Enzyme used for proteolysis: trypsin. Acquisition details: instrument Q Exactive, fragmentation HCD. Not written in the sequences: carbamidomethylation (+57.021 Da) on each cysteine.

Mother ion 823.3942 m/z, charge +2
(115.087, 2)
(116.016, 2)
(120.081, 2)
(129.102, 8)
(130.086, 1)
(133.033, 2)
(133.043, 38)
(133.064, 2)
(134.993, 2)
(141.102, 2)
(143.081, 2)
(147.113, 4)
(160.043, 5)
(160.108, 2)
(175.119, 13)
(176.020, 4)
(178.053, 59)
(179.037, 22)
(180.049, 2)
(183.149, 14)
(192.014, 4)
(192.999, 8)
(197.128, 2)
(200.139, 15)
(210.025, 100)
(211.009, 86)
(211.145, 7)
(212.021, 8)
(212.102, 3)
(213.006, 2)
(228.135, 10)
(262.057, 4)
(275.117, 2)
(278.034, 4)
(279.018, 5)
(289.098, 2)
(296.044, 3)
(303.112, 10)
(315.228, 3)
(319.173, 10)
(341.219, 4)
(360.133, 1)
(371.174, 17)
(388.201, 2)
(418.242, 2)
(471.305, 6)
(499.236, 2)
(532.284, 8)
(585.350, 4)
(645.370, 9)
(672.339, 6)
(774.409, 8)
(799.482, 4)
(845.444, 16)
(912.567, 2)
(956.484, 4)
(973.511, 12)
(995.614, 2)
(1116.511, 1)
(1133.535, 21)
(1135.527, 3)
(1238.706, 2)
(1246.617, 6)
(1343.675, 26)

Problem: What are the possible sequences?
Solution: AACPLCQAELNVGSR
Assignment confidence: confident, 99%

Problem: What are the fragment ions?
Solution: 133.04 = imm C(cam), 1343.68 = y12+, 1133.54 = y10+, 371.17 = internal CPL, 845.44 = y8+, 175.12 = y1+, 973.51 = y9+, 303.11 = b3+, 319.17 = y3+, 645.37 = y6+, 532.28 = y5+, 774.41 = y7+, 672.34 = y12++, 1246.62 = y11+, 956.48 = y9-NH3+, 418.24 = y4+, 143.08 = b2+, 499.24 = internal PLCQ, 275.12 = a3+, 115.09 = a2+, 1116.51 = y10-NH3+, 360.13 = internal CQA

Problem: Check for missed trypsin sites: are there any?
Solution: No missed cleavages.

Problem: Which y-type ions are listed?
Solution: y1, y3, y4, y5, y6, y7, y8, y9, y10, y11 and y12.

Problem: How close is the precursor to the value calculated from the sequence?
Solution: Theory gives m/z 823.3929; the error is then +1.6 ppm.

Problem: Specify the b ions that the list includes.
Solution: b2 and b3.